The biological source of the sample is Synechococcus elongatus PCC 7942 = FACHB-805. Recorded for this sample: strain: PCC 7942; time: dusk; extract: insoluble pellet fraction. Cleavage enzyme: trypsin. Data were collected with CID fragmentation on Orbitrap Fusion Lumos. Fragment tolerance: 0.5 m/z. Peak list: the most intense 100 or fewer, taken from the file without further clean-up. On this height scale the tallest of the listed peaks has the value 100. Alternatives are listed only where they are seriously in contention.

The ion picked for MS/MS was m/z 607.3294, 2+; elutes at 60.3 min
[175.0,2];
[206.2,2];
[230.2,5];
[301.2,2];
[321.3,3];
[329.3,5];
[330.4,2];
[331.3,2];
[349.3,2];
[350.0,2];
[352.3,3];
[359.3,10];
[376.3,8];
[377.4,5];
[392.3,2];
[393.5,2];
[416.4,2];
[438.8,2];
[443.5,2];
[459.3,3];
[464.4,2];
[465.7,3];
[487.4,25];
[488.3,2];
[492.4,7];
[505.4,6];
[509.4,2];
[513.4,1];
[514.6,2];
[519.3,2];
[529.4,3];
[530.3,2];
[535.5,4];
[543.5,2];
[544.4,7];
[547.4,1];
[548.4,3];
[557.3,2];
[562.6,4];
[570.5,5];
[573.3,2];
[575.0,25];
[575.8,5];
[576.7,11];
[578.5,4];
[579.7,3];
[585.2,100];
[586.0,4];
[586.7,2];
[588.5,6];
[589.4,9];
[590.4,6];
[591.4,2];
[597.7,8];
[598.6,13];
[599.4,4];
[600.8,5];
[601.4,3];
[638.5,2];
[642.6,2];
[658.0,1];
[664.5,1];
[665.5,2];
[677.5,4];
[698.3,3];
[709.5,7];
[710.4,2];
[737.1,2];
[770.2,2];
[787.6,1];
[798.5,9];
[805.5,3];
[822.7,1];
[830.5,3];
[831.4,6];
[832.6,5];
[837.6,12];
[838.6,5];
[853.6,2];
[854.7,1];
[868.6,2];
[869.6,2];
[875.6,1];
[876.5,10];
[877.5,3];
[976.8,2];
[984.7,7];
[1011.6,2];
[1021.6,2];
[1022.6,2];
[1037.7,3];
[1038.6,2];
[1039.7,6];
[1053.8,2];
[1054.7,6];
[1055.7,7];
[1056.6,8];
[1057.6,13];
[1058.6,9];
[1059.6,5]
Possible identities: {"(tmt)-FQATQAYR": "near certain, 99%"}
Monoisotopic mass: 1212.6454 Da | Precursor error: -1.0 ppm | Protein match: ATP synthase epsilon chain (atpC, P0A2Z8) | Residues: 115-122 | Species: Synechococcus elongatus | Order not shown by the fragments: A3-T4
Identified fragments: y_6 = 709.5; y_7 +Q = 837.6; b_1 +(tmt)-F = 377.4; b_2 +Q = 505.4; b_4 +AT = 677.5; b_5 +Q = 805.5; b_6 +A = 876.5; b_7 +Y = 1039.7; y_2-NH3 = 321.3; b_2-H2O = 487.4; a_3 = 548.4; prec-H2O^2 = 598.6; y_6 M+1 = 710.4; y_7 M+1 = 838.6; b_6 M+1 = 877.5